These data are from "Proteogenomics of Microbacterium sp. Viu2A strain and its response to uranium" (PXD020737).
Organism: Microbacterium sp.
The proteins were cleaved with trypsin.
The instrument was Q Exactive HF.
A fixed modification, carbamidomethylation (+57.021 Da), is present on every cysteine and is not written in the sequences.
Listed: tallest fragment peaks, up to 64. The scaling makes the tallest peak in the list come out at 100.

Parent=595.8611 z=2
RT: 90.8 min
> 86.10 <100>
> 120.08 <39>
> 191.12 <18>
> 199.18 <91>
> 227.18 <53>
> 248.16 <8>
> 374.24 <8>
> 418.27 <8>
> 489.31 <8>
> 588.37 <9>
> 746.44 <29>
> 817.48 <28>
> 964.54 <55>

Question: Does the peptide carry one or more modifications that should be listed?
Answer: None.

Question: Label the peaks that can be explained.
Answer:
imm L/I: 86.10
imm F: 120.08
a2+: 199.18
b2+: 227.18
y2+: 248.16
b3+: 374.24
y4+: 418.27
y5+: 489.31
y6+: 588.37
y8+: 746.44
y9+: 817.48
y10+: 964.54

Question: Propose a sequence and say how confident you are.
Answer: ILFASAVAAVTK 0.99

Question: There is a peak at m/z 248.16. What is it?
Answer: You are looking at y2+ at m/z 248.16, which corresponds to the last 2 residues (TK), charge 1+.